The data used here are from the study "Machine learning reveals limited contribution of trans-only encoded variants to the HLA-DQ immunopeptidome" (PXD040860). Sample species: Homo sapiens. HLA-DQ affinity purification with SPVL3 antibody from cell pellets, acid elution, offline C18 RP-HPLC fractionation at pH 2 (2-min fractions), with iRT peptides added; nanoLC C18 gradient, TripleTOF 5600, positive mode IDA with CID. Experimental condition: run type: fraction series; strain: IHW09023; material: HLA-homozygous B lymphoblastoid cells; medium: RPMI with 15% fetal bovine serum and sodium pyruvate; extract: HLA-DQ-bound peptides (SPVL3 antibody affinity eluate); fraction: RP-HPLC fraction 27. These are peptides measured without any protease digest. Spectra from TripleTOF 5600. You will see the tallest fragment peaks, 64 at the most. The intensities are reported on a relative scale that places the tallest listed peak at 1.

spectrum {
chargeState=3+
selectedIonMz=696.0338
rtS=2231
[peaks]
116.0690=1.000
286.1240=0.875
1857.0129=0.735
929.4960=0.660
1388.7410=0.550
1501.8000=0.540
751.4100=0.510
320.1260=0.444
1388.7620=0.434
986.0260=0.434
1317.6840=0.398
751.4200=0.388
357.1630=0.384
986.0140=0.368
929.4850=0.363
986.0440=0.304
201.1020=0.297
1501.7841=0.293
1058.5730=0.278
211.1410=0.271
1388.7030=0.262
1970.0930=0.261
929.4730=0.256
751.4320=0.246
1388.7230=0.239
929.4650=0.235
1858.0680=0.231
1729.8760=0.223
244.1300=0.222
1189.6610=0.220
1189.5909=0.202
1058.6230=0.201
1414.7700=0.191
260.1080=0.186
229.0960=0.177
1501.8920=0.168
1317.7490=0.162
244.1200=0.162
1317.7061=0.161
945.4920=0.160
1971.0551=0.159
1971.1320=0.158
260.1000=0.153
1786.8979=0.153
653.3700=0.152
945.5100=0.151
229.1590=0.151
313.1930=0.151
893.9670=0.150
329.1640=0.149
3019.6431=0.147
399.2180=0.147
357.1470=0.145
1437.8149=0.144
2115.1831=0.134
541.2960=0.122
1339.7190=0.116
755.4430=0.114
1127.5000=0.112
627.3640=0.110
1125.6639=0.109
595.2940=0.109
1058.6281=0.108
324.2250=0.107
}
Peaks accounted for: 116.0690 [y1 +P], 229.1590 [y2 +L], 945.4920 [b8], 1058.5730 [b9 +L], 1189.5909 [b10 +M], 595.2940 [b10(2+)], 1317.6840 [b11 +Q], 1388.7230 [b12 +A], 1501.8000 [b13 +L], 751.4100 [b13(2+)], 1729.8760 [b15 +PM], 1786.8979 [b16 +G], 893.9670 [b16(2+)], 929.4850 [b17(2+) +A], 1971.0551 [b18 +L], 986.0260 [b18(2+)], 211.1410 [y2-H2O], 399.2180 [b3-NH3], 1437.8149 [b13-CH4SO], 260.1080 [internal-MGA], 286.1240 [internal-PMG], 320.1260 [internal-M[Oxidation]AT], 324.2250 [internal-PLL], 357.1630 [internal-PMGA]
Leading candidate: KMRM[Oxidation]ATPLLMQALPMGALP (possible); or KM[Oxidation]RMATPLLMQALPMGALP (unlikely); or KMRMATPLLM[Oxidation]QALPMGALP (unlikely)
The site of the modification is ambiguous.
Source protein: HLA class II histocompatibility antigen gamma chain (CD74, P04233); Residues: 106-124; Organism: Homo sapiens; Observed mass: 2085.080 Da